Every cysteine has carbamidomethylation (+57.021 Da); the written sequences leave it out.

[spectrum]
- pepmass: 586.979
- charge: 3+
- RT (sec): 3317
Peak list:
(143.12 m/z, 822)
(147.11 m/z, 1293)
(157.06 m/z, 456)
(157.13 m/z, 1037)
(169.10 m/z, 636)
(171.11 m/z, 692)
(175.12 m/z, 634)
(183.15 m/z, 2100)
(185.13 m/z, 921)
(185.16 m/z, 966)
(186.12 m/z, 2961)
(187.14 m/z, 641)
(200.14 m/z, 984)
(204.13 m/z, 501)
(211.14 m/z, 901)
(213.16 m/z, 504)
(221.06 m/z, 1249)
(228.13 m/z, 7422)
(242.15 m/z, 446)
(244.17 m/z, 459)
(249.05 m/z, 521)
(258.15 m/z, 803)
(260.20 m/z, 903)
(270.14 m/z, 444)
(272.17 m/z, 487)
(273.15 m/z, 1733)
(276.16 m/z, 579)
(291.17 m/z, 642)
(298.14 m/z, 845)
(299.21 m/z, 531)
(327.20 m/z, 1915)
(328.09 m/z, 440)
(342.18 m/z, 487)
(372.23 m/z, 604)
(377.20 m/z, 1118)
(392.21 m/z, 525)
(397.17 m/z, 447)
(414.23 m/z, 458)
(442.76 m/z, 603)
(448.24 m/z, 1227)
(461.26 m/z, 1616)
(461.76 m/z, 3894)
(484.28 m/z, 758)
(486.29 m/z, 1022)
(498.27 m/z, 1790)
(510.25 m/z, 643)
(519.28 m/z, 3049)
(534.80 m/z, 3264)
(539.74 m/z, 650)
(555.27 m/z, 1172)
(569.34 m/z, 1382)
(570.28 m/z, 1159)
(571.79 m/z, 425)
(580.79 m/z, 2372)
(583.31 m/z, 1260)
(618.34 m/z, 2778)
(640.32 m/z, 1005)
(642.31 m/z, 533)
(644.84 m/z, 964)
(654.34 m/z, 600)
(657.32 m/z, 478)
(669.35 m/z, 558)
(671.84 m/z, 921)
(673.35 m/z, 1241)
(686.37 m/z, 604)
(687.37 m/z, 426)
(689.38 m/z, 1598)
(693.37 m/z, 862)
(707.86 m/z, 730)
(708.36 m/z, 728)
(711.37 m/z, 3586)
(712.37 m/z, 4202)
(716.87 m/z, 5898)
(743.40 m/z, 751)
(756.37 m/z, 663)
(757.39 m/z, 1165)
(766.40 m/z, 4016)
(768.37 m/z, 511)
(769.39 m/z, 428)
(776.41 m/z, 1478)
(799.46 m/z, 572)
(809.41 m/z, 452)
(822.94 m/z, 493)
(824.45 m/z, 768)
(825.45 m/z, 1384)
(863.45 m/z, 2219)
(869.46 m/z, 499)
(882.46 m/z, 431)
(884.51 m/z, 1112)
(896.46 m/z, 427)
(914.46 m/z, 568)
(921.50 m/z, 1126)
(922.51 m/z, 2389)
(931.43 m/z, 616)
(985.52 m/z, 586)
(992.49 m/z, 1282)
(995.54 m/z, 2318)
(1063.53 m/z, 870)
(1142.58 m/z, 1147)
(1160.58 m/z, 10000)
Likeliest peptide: [Carbamyl]-ALVSGKPAESSAVAATEK (secure)
Elemental formula: C74H127N21O28
Cleavages seen: 17 of 17
Measured neutral mass: 1757.915 Da
Order taken from the database: none
Assignments:
143.12  AV-CO internal
147.11  y1
169.10  PA internal
171.11  AV internal
185.16  LV-CO internal
186.12  GK internal
200.14  a2
213.16  LV internal
228.13  b2
242.15  AVA internal
258.15  y2-H2O
273.15  SGK internal
276.16  y2
298.14  PAE internal
299.21  a3
327.20  b3
372.23  VSGK internal
377.20  y3
414.23  b4
448.24  y4
519.28  y5
571.79  y12-H2O++
580.79  y12++
618.34  y6
644.84  y13++
673.35  y14++
689.38  y7
707.86  y15-H2O++
708.36  y15-NH3++
716.87  y15++
757.39  y16-H2O++
766.40  y16++
776.41  y8
822.94  y17++
863.45  y9
992.49  y10
1063.53  y11
1142.58  y12-H2O
1160.58  y12

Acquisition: Species: Homo sapiens. Experimental condition: strain: NB4; material: cells; medium: RPMI-1640; method: label-free nanoLC-MS/MS, Q Exactive, Top10 HCD. For digestion, trypsin was used. For these spectra the fragmentation method was HCD.